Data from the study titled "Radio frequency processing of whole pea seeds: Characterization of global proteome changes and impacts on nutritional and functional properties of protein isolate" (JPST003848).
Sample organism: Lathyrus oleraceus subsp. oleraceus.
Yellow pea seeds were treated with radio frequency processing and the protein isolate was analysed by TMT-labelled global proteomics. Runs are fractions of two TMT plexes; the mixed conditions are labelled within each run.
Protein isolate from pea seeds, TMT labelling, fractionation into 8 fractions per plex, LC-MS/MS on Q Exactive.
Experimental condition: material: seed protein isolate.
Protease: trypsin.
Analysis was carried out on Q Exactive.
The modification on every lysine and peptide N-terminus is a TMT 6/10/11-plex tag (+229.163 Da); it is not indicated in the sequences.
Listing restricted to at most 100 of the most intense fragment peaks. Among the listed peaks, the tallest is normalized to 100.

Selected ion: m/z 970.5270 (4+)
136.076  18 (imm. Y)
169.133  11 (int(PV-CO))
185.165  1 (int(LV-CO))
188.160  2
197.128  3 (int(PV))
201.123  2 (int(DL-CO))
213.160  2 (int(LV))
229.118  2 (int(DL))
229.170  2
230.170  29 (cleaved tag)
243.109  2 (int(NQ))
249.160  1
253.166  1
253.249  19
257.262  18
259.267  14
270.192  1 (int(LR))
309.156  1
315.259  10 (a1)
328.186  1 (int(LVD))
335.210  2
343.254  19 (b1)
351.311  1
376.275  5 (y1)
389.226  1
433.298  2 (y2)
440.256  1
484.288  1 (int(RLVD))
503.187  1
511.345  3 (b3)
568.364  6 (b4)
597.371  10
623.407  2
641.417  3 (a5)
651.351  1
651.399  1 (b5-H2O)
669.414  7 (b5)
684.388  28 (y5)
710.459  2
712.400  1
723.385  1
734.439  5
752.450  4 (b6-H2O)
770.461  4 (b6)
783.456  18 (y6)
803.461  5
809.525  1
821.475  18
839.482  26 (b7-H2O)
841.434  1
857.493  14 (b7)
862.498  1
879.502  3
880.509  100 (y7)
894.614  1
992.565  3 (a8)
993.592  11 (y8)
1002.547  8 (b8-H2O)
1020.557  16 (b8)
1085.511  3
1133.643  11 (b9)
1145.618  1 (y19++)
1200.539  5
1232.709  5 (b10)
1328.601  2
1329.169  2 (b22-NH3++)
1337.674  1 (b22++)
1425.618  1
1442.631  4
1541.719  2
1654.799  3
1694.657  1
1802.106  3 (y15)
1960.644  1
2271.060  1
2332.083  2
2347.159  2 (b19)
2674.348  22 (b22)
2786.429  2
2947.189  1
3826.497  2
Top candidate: LPAGTTSYLVNQDDEEDLRLVDLVIPVN(-17.03)GPGK
Confidence: medium, 70%
Measured neutral mass: 3878.079 Da